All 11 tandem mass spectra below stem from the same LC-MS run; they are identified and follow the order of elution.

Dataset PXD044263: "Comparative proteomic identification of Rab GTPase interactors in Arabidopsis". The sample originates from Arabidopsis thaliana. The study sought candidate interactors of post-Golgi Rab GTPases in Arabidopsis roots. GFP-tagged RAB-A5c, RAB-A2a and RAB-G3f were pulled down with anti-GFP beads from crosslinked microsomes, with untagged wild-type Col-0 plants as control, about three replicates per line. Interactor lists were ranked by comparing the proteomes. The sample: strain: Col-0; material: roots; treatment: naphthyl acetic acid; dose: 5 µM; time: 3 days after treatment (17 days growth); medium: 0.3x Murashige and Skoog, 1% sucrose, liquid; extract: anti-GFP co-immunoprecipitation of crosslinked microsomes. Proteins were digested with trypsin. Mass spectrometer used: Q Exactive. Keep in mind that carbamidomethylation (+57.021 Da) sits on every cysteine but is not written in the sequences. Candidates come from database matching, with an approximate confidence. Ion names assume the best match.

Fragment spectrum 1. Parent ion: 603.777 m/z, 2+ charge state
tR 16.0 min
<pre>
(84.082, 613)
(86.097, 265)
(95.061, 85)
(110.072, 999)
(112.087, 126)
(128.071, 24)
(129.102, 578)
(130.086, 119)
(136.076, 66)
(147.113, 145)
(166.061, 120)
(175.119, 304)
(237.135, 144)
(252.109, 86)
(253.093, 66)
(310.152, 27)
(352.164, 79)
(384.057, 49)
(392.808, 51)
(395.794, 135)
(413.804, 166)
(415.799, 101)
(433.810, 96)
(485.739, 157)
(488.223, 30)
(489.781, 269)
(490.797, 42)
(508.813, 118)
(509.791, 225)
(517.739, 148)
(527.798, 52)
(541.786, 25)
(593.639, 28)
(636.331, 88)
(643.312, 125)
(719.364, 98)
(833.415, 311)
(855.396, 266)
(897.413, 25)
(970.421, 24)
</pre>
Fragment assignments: 110.072: Imm-H, 112.087: Imm-R-NH3, 175.119: y1+, 237.135: b2+, 352.164: b3+, 643.312: y5+, 855.396: y7+, 970.421: y8+
First choice: VHDPDTHETR
ID confidence: strong, 90%
Calculated monoisotopic mass: 1205.5425 Da
Cleavages seen: 4 of 9
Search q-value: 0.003

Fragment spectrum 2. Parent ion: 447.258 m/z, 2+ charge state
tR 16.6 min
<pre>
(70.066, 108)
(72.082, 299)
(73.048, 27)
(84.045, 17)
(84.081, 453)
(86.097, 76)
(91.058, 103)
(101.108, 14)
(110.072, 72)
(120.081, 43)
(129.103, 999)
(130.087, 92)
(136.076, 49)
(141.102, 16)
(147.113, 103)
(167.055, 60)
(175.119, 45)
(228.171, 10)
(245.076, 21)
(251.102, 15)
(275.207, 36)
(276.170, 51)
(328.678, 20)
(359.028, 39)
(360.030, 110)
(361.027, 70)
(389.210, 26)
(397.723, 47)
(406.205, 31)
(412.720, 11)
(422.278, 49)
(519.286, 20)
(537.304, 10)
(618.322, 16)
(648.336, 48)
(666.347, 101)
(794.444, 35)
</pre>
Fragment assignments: 72.082: Imm-V, 84.045: Imm-E-H2O, 84.081: Imm-K-NH3, 101.108: Imm-K, 120.081: Imm-F, 129.103: y1-H2O+, 130.087: y1-NH3+, 147.113: y1+, 228.171: b2+, 275.207: y2+, 389.210: y6-NH3++, 397.723: y6++, 422.278: y3+, 537.304: y4+, 648.336: y5-H2O+, 666.347: y5+, 794.444: y6+
First choice: VKEDFKK
ID confidence: very strong, 99%
Calculated monoisotopic mass: 892.5018 Da
Cleavages seen: 6 of 6
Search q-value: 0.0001

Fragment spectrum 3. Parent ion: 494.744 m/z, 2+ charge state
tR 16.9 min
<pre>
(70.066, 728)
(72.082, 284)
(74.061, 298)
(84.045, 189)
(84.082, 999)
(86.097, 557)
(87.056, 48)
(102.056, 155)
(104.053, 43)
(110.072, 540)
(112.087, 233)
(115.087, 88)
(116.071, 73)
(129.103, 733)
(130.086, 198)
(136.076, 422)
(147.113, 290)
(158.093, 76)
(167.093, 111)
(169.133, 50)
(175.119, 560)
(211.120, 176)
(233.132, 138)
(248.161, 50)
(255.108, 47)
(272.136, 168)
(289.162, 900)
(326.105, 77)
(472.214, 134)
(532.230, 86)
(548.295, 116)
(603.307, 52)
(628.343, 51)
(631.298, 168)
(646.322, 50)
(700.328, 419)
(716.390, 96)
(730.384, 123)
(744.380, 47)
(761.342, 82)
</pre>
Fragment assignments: 84.045: Imm-E-H2O, 86.097: Imm-L/I, 87.056: Imm-N, 102.056: Imm-E, 112.087: Imm-R-NH3, 158.093: y1-NH3+, 175.119: y1+, 211.120: b2-NH3+, 272.136: y2-NH3+, 289.162: y2+, 472.214: b4+, 646.322: y5+, 700.328: b6+, 761.342: y6+
First choice: ARDEIDNR
ID confidence: very strong, 99%
Calculated monoisotopic mass: 987.4734 Da
Cleavages seen: 5 of 7
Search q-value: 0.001

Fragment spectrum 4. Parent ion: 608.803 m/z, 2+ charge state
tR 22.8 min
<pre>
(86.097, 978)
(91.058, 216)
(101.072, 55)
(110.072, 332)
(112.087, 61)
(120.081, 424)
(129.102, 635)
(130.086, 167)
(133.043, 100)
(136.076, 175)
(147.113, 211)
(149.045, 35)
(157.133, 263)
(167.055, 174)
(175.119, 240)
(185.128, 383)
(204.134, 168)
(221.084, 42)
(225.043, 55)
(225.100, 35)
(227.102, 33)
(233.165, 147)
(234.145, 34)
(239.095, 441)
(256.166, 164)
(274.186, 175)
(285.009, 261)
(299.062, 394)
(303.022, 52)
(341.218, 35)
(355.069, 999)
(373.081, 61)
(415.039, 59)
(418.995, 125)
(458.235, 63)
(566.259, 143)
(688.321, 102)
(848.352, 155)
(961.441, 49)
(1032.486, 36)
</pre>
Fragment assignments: 86.097: Imm-L/I, 110.072: Imm-H, 129.102: y1-H2O+, 130.086: y1-NH3+, 133.043: Imm-C(cam), 147.113: y1+, 157.133: a2+, 185.128: b2+, 234.145: y2+, 256.166: b3+, 458.235: y4+, 688.321: y6+, 848.352: y7+, 961.441: y8+, 1032.486: y9+
First choice: IAALCTESHSK
ID confidence: very strong, 99%
Calculated monoisotopic mass: 1215.5918 Da
Cleavages seen: 7 of 10
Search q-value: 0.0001

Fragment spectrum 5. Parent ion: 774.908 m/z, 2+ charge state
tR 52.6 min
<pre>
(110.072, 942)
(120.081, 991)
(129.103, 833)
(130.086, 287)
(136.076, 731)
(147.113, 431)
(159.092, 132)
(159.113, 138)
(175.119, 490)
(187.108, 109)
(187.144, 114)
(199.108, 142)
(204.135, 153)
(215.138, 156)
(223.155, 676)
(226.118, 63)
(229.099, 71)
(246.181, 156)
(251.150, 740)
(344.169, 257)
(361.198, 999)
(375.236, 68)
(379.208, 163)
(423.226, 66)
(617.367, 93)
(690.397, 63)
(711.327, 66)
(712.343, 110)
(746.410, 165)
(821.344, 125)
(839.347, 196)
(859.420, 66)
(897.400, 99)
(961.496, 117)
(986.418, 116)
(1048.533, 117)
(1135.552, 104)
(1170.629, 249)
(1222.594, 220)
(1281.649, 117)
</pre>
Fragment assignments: 110.072: Imm-H, 120.081: Imm-F, 129.103: y1-H2O+, 130.086: y1-NH3+, 136.076: Imm-Y, 147.113: y1+, 187.144: internal TI-CO, 199.108: internal PT, 215.138: internal TI, 223.155: a2+, 226.118: internal QP, 246.181: y2+, 251.150: b2+, 361.198: b3-H2O+, 379.208: b3+, 690.397: b6+, 712.343: y6+, 859.420: y7+, 1281.649: y11-NH3+
First choice: HLQPTIFSSYEVK
ID confidence: very strong, 99%
Calculated monoisotopic mass: 1547.7984 Da
Cleavages seen: 6 of 12
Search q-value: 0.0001

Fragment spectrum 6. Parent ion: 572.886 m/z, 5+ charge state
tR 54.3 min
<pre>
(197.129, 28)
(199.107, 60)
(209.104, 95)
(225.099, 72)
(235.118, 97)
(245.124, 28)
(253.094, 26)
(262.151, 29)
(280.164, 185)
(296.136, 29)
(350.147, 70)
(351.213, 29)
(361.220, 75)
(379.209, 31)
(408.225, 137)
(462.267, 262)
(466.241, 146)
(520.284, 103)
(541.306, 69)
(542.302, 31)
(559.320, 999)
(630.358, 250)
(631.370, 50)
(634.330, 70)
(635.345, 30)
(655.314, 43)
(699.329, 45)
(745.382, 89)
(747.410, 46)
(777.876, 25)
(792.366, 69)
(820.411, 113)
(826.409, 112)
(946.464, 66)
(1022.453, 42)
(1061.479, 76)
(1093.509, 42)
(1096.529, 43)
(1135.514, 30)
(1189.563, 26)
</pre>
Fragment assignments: 199.107: internal PT, 209.104: internal AH, 225.099: internal HS, 235.118: internal PH, 245.124: y2-NH3+, 253.094: internal HD, 262.151: y2+, 280.164: y5++, 296.136: internal AHS, 350.147: internal PHD, 361.220: y3+, 379.209: internal GIAH, 462.267: y4+, 541.306: y5-H2O+, 542.302: y5-NH3+, 559.320: y5+, 630.358: y6+, 745.382: y7+, 747.410: b8+, 777.876: y14++, 826.409: y15++, 946.464: y9+, 1061.479: y10+, 1189.563: y11+
First choice: IGIAHSPAWFEPHDLKDSNDAPTVSR
ID confidence: strong, 90%
Calculated monoisotopic mass: 2859.3940 Da
Cleavages seen: 12 of 25
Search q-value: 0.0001

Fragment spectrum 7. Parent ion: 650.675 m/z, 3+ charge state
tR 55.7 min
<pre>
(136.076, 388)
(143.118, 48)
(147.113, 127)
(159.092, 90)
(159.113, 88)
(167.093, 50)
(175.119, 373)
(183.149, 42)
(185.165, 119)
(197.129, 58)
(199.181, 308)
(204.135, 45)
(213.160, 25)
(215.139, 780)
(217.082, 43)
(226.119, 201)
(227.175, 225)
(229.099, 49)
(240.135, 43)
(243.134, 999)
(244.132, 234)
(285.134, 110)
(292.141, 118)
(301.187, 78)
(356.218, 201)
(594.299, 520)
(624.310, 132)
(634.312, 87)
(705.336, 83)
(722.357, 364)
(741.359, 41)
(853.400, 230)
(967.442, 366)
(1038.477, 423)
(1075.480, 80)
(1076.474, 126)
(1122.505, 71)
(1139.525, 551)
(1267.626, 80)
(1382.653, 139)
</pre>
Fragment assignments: 175.119: y1+, 185.165: internal LV-CO, 199.181: internal LL-CO, 213.160: internal LV, 215.139: a2+, 227.175: internal LL, 243.134: b2+, 301.187: internal KTA, 356.218: b3+, 594.299: y5+, 634.312: y11++, 705.336: y6-NH3+, 722.357: y6+, 741.359: y13++, 853.400: y7+, 967.442: y8+, 1038.477: y9+, 1122.505: y10-NH3+, 1139.525: y10+, 1267.626: y11+, 1382.653: y12+
First choice: LELLVDKTANMQGNTFR
ID confidence: very strong, 99%
Calculated monoisotopic mass: 1949.0040 Da
Cleavages seen: 12 of 16
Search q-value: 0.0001

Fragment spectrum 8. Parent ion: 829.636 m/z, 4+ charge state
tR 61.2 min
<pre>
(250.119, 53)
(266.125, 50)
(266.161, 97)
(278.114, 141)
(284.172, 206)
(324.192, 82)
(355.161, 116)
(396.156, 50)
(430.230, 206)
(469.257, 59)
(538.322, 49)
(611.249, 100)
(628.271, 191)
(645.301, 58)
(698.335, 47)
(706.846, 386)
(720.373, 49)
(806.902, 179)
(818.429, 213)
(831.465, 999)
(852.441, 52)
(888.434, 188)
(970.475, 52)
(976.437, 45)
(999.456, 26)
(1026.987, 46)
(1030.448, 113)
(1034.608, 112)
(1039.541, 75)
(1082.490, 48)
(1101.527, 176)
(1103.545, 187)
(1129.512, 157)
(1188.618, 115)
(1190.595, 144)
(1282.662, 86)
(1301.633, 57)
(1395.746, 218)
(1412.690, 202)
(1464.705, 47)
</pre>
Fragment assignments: 266.161: y2-H2O+, 284.172: y2+, 355.161: internal PQE, 628.271: b6-NH3+, 645.301: b6+, 698.335: y12-NH3++, 706.846: y12++, 806.902: y14++, 852.441: y8+, 888.434: y15++, 999.456: b9+, 1026.987: y17++, 1082.490: b10-H2O+, 1412.690: y12+
First choice: VGPYNNPQETYNYYSLPFCRPSGNNVHK
ID confidence: strong, 90%
Calculated monoisotopic mass: 3314.5203 Da
Cleavages seen: 8 of 27
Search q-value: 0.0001

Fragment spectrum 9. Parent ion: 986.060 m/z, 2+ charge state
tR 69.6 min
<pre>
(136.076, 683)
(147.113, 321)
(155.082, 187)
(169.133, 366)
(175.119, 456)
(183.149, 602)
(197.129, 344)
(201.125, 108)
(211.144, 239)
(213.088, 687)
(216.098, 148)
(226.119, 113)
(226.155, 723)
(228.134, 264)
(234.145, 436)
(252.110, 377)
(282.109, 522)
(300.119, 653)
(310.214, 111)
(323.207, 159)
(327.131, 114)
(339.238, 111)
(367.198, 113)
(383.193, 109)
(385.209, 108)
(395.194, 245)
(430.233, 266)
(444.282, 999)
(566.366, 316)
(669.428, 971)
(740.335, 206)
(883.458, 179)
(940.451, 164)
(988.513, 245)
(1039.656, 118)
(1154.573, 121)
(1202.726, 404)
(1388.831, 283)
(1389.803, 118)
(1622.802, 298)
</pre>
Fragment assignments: 136.076: Imm-Y, 147.113: y1+, 234.145: y2+, 282.109: internal PDS-H2O, 300.119: internal PDS, 323.207: internal PKP, 339.238: internal LPK, 383.193: b4+, 444.282: y4+, 669.428: y6+, 1039.656: y10+, 1202.726: y11+, 1388.831: y13+
First choice: GLPDSISVYSVALPKPLSK
ID confidence: strong, 90%
Calculated monoisotopic mass: 1970.1088 Da
Cleavages seen: 8 of 18
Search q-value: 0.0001

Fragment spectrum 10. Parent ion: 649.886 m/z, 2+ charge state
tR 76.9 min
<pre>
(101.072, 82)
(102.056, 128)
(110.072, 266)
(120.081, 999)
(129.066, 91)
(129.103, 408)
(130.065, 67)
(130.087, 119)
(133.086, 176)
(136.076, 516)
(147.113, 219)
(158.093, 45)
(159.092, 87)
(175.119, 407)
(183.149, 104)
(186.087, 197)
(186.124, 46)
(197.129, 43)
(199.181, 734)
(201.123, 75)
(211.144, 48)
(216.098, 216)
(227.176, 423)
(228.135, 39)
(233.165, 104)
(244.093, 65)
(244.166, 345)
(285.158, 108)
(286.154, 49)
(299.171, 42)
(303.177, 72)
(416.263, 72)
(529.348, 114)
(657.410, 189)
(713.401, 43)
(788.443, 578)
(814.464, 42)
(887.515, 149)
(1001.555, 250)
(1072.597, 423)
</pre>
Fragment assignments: 101.072: Imm-Q, 158.093: y1-NH3+, 175.119: y1+, 186.087: internal AN, 199.181: a2+, 227.176: b2+, 285.158: internal ANV, 286.154: y2-NH3+, 299.171: internal LAN, 303.177: y2+, 416.263: y3+, 529.348: y4+, 657.410: y5+, 788.443: y6+, 887.515: y7+, 1001.555: y8+, 1072.597: y9+
First choice: LLANVMQLLQR
ID confidence: very strong, 99%
Calculated monoisotopic mass: 1297.7540 Da
Cleavages seen: 9 of 10
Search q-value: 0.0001

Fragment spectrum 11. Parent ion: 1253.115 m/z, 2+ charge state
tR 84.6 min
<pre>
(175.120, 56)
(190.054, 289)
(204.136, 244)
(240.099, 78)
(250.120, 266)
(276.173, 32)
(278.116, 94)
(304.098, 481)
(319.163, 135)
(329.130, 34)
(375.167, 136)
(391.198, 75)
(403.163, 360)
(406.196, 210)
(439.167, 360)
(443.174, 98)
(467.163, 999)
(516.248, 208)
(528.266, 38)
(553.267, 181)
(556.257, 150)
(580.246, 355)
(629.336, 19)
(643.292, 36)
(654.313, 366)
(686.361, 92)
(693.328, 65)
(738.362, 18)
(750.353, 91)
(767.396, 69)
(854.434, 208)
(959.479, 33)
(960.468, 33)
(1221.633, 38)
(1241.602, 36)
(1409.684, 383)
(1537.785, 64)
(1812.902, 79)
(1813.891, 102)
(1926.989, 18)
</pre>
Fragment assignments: 190.054: b1+, 204.136: y2+, 240.099: b2-CH4SO+, 250.120: internal NY-CO, 276.173: internal FK, 278.116: internal NY, 304.098: b2+, 319.163: y3+, 329.130: internal PAC, 391.198: internal NYL, 403.163: b3-CH4SO+, 406.196: y4+, 439.167: a3+, 443.174: internal PACN, 467.163: b3+, 516.248: b4-CH4SO+, 553.267: y5+, 556.257: internal PACNI, 580.246: b4+, 629.336: b5-CH4SO+, 643.292: internal PACNIS, 654.313: y6+, 693.328: b5+, 750.353: b6+, 767.396: y7+, 854.434: y8+, 1241.602: y11+, 1409.684: y13+, 1537.785: y14+, 1812.902: y17+, 1813.891: y17+ isotope
First choice: [Acetyl]-M[Oxidation]NYLLGAFKPACNISITFSDGK
ID confidence: very strong, 99%
Calculated monoisotopic mass: 2504.2080 Da
Cleavages seen: 16 of 21
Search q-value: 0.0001